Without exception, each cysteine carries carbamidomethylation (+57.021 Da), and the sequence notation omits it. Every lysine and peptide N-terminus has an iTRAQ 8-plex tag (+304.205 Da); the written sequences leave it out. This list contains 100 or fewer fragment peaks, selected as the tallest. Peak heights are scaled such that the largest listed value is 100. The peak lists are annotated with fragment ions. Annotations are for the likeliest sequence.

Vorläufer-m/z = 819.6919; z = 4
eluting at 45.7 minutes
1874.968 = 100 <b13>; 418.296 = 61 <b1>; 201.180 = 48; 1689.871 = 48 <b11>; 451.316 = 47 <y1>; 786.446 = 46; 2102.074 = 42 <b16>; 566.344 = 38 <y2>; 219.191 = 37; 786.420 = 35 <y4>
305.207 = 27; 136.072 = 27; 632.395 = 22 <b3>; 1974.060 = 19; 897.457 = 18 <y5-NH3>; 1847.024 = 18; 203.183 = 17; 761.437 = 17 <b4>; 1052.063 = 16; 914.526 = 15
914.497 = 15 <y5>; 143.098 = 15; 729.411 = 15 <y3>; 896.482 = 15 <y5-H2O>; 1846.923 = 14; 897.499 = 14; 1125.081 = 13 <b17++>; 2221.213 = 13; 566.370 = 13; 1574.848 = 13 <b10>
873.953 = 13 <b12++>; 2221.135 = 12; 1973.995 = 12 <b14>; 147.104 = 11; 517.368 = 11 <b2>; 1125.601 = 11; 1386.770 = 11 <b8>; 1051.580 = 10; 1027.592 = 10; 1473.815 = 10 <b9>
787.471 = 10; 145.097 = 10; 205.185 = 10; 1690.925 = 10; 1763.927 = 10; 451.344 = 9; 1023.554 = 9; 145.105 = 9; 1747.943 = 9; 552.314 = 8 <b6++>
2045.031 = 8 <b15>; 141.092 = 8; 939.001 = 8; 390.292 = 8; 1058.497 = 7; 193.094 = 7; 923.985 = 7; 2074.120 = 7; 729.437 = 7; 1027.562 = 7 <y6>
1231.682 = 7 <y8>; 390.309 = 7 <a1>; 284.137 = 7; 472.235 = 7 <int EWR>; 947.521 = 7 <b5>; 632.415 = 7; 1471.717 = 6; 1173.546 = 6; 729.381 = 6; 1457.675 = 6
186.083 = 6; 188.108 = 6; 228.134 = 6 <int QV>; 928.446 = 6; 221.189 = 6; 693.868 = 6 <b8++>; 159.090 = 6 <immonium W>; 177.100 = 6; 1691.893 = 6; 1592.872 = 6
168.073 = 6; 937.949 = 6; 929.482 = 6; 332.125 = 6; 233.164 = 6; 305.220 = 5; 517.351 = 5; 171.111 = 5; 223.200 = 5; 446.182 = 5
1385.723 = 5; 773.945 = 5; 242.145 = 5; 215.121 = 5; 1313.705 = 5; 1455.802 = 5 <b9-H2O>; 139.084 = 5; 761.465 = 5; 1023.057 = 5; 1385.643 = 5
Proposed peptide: IVDEWRPWSTN(deam)GQVAGFIQGYDK, 95%
Modified residues: deamidation on N11 | Molecular formula: C136[13C]14H223N37[15N]2O43 | Monoisotopic mass: 3274.6872 Da | Precursor error: +15.6 ppm | Matched intensity: 47% | Bonds covered: 21 of 22 | Neutral mass: 3274.738 Da

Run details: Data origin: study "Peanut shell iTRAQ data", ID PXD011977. Sample origin: Arachis hypogaea. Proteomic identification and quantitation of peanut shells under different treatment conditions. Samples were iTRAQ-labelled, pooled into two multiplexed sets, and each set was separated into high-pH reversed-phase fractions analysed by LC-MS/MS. Recorded for this sample: run type: fraction series; material: shell; extract: high-pH reversed-phase peptide fraction; itraq channels: mixed treatment conditions. Protease: trypsin. Acquisition was done on TripleTOF 5600.